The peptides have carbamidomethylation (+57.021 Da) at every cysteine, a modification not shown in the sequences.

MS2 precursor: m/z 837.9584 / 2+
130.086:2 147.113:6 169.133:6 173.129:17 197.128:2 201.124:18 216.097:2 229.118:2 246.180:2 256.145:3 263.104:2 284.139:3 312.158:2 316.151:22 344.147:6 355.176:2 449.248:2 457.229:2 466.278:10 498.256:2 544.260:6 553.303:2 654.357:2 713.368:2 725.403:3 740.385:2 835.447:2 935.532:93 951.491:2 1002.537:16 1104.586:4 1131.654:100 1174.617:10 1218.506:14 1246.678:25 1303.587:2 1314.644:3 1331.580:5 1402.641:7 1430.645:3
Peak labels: 169.133 (internal-PV-CO) | 173.129 (a2) | 197.128 (internal-PV) | 201.124 (b2) | 229.118 (internal-LD) | 312.158 (internal-DPV) | 316.151 (b3) | 344.147 (internal-DLD) | 449.248 (y4-NH3) | 457.229 (internal-LDLD) | 466.278 (y4) | 544.260 (b5) | 654.357 (y6) | 740.385 (b7) | 935.532 (y9) | 1104.586 (b11-H2O) | 1131.654 (y11) | 1246.678 (y12)
Putative IDs:
1) SLDLDPVPLATSPPPR (0.99)
PTMs: none
Calculated monoisotopic mass: 1673.8988 Da
Intensity explained: 77%
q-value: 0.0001
Organism: Trichoplusia ni
Residues whose order the peaks leave open: S1-L2, P6-V7, P8-A10, T11-S12, P13-R16

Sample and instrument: Species listed for the study: Spodoptera frugiperda and Trichoplusia ni. Enzyme used for proteolysis: trypsin. Multiply charged fragments may be listed at their singly charged m/z, since the data were charge-deconvoluted.